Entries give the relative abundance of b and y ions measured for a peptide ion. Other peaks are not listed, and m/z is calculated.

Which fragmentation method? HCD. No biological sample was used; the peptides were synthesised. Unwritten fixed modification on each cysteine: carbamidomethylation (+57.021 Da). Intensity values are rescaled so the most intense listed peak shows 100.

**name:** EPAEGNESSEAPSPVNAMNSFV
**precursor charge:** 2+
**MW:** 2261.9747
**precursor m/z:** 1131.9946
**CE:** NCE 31
m/z | Intensität | Zuordnung
227.103 | 5 | b2
265.155 | 37 | y2
298.140 | 19 | b3
352.187 | 6 | y3
427.182 | 13 | b4
484.204 | 5 | b5
597.270 | 8 | y5
598.247 | 31 | b6
727.289 | 24 | b7
782.350 | 12 | y7
814.321 | 17 | b8
901.353 | 21 | b9
978.471 | 45 | y9
1030.396 | 44 | b10
1101.433 | 100 | b11
1162.556 | 60 | y11
1233.593 | 26 | y12
1285.518 | 37 | b13
1481.639 | 16 | b15
1595.682 | 6 | b16
1666.719 | 7 | b17
//

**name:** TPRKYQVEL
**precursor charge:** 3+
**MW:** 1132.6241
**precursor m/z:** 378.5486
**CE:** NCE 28
m/z | Intensität | Zuordnung
132.102 | 100 | y1
199.108 | 5 | b2
261.145 | 2 | y2
323.687 | 4 | b5^2
355.209 | 6 | b3
387.716 | 49 | b6^2
437.251 | 56 | b7^2
483.304 | 6 | b4
488.271 | 12 | y4
501.772 | 29 | b8^2
516.795 | 2 | y8^2
646.367 | 7 | b5
774.426 | 24 | b6
873.494 | 3 | b7
//

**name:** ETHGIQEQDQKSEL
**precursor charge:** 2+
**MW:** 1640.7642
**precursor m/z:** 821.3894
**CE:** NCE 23
m/z | Intensität | Zuordnung
231.098 | 3 | b2
348.177 | 8 | y3
368.156 | 23 | b3
425.178 | 13 | b4
476.271 | 20 | y4
519.728 | 2 | b9^2
538.262 | 28 | b5
583.757 | 2 | b10^2
604.330 | 30 | y5
647.805 | 15 | b11^2
666.321 | 19 | b6
691.321 | 36 | b12^2
706.344 | 75 | y12^2
719.357 | 13 | y6
755.842 | 100 | b13^2
756.868 | 21 | y13^2
795.363 | 17 | b7
847.416 | 10 | y7
923.422 | 14 | b8
976.458 | 16 | y8
1038.449 | 40 | b9
1104.517 | 16 | y9
1166.507 | 32 | b10
1217.601 | 6 | y10
1274.622 | 30 | y11
1294.602 | 10 | b11
//

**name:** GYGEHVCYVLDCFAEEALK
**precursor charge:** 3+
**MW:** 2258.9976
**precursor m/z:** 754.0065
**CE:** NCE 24
m/z | Intensität | Zuordnung
147.113 | 21 | y1
260.197 | 10 | y2
331.234 | 10 | y3
402.161 | 7 | b7^2
404.216 | 7 | y7^2
460.277 | 17 | y4
483.692 | 26 | b8^2
484.231 | 24 | y8^2
533.227 | 48 | b9^2
541.745 | 19 | y9^2
589.319 | 37 | y5
589.769 | 20 | b10^2
598.287 | 15 | y10^2
643.283 | 5 | b6
647.282 | 15 | b11^2
660.356 | 78 | y6
727.297 | 6 | b12^2
803.314 | 20 | b7
807.425 | 73 | y7
966.377 | 60 | b8
967.455 | 59 | y8
1020.464 | 6 | y17^2
1065.446 | 100 | b9
1082.482 | 99 | y9
1178.530 | 30 | b10
1195.566 | 65 | y10
1293.557 | 18 | b11
//

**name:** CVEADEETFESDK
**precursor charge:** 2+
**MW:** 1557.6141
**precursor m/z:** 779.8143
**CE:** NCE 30
m/z | Intensität | Zuordnung
147.113 | 4 | y1
260.106 | 66 | b2
262.140 | 5 | y2
349.172 | 19 | y3
389.149 | 41 | b3
478.214 | 15 | y4
575.213 | 3 | b5
625.283 | 14 | y5
726.330 | 20 | y6
855.373 | 15 | y7
984.416 | 26 | y8
1099.443 | 42 | y9
1170.480 | 57 | y10
1299.522 | 100 | y11
//

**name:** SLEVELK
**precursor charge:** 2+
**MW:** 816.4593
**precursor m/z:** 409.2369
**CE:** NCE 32
m/z | Intensität | Zuordnung
147.113 | 29 | y1
201.123 | 54 | b2
260.197 | 65 | y2
330.166 | 7 | b3
365.721 | 2 | y6^2
389.239 | 19 | y3
429.234 | 1 | b4
488.308 | 33 | y4
617.350 | 100 | y5
730.435 | 6 | y6
//

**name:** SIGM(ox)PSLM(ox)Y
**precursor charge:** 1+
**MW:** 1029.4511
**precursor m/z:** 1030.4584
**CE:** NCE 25
m/z | Intensität | Zuordnung
201.123 | 1 | b2
258.145 | 2 | b3
329.117 | 4 | y2
405.180 | 8 | b4
442.201 | 4 | y3
502.233 | 5 | b5
529.233 | 1 | y4
589.265 | 5 | b6
626.285 | 100 | y5
702.349 | 10 | b7
773.321 | 3 | y6
830.342 | 7 | y7
849.384 | 7 | b8
943.426 | 1 | y8
//

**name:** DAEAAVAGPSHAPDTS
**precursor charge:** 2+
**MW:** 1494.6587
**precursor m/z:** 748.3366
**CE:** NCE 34
m/z | Intensität | Zuordnung
106.050 | 3 | y1
187.071 | 60 | b2
207.098 | 5 | y2
316.114 | 89 | b3
387.151 | 88 | b4
419.177 | 24 | y4
458.188 | 100 | b5
490.214 | 18 | y5
539.252 | 6 | b12^2
557.257 | 21 | b6
627.273 | 20 | y6
628.294 | 7 | b7
714.305 | 4 | y7
811.358 | 23 | y8
868.380 | 50 | y9
939.417 | 63 | y10
1006.459 | 4 | b11
1038.485 | 27 | y11
1109.522 | 15 | y12
1180.559 | 7 | y13
//

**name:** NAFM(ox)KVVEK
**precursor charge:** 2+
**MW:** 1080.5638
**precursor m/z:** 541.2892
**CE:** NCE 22
m/z | Intensität | Zuordnung
147.113 | 47 | y1
186.087 | 52 | b2
276.155 | 41 | y2
333.156 | 24 | b3
375.224 | 21 | y3
403.715 | 2 | b7^2
448.749 | 100 | y7^2
468.236 | 5 | b8^2
474.292 | 12 | y4
480.191 | 10 | b4
484.268 | 70 | y8^2
602.387 | 15 | y5
608.286 | 5 | b5
707.354 | 13 | b6
749.423 | 23 | y6
806.423 | 22 | b7
896.491 | 46 | y7
935.466 | 28 | b8
//

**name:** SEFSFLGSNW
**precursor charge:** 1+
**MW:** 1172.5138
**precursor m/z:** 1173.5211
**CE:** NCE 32
m/z | Intensität | Zuordnung
205.097 | 12 | y1
217.082 | 86 | b2
319.140 | 54 | y2
364.150 | 100 | b3
406.172 | 20 | y3
451.182 | 53 | b4
463.194 | 13 | y4
576.278 | 26 | y5
598.251 | 25 | b5
711.335 | 14 | b6
723.346 | 9 | y6
768.356 | 6 | b7
855.388 | 4 | b8
//

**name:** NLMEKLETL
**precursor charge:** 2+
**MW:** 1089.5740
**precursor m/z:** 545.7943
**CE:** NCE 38
m/z | Intensität | Zuordnung
132.102 | 100 | y1
228.134 | 84 | b2
233.150 | 73 | y2
359.175 | 26 | b3
603.371 | 35 | y5
729.396 | 19 | b6
732.414 | 39 | y6
858.439 | 17 | b7
863.454 | 30 | y7
//